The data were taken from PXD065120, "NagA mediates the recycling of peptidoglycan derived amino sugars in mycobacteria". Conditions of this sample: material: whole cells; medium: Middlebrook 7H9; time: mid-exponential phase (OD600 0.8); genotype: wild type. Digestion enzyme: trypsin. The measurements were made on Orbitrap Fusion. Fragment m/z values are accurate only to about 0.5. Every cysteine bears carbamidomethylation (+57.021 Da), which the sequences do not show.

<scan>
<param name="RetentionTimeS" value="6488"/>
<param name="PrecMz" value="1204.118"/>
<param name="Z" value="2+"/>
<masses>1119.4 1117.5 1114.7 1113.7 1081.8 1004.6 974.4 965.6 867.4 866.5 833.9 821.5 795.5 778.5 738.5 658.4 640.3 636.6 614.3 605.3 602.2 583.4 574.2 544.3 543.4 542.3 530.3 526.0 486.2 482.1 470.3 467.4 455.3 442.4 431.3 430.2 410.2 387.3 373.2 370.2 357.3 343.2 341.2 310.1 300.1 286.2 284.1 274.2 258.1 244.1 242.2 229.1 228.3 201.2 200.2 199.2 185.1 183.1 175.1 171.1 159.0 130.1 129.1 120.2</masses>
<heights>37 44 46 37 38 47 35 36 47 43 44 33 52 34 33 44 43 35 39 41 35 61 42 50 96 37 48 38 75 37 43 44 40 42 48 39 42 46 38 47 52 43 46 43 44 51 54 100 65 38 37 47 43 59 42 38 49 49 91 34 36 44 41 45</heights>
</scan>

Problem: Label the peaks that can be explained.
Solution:
175.1: y1 +R
274.2: y2 +V
373.2: y3 +V
430.2: y4 +G
543.4: y5 +L
658.4: y6 +D
795.5: y7 +H
866.5: y8 +A
965.6: y9 +V
738.5: y13²⁺
229.1: b2 +DL
357.3: b3 +Q
486.2: b4 +E
201.2: a2
120.2: imm. F

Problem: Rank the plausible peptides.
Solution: DLQEEFGLSYLFVAHDLGVVR (confidence 0.99)

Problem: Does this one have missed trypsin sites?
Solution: The peptide contains none.